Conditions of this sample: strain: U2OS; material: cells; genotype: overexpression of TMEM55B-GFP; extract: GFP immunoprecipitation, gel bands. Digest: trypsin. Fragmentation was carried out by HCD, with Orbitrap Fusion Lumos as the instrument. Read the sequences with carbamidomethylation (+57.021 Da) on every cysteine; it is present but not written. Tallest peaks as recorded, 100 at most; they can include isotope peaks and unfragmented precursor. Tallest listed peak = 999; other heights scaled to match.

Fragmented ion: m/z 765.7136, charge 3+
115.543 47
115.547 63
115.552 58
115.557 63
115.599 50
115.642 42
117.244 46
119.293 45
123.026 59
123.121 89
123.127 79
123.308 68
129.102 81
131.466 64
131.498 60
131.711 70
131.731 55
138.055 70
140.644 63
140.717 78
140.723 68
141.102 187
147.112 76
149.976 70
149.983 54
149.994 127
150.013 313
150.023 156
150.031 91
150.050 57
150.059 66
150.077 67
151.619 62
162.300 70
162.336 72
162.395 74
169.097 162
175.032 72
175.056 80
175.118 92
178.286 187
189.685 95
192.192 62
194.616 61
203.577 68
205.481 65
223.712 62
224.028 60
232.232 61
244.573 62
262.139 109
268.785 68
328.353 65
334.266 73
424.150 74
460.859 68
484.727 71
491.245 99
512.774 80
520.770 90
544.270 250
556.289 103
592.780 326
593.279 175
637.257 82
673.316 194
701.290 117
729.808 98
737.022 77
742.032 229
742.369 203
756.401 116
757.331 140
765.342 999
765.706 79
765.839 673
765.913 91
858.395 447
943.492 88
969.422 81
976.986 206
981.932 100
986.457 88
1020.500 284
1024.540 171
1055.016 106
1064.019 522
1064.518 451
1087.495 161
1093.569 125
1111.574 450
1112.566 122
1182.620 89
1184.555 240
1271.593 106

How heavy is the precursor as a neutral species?
Applying (m/z − 1.00728) × 3 yields 2294.119 Da.

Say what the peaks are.
y1 +K at 147.11 | y2 +D at 262.14 | y5 +GPQ at 544.27 | y6 +E at 673.32 | y8 +GQ at 858.40 | y9 +Q at 986.46 | y10 +T at 1087.50 | y11 +P at 1184.56 | y11^2 at 592.78 | y12 +S at 1271.59 | y18^2 at 976.99 | y19^2 +S at 1020.50 | y20^2 +S at 1064.02 | y21^3 +P at 742.03 | b2 +AP at 169.10 | b10 at 1024.54 | b10^2 at 512.77 | b11 +S at 1111.57 | b11^2 at 556.29 | y1-H2O at 129.10 | y9-NH3 at 969.42 | y9-H2O^2 at 484.73 | y20-H2O^2 at 1055.02 | b11-H2O at 1093.57 | a2 at 141.10 | parent^3 at 765.71 | y11^2 iso1 at 593.28 | y21^3 iso1 at 742.37 | y20^2 iso1 at 1064.52

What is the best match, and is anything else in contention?
APSSSDRPLLSPTQGQEGPQDK, probability 99%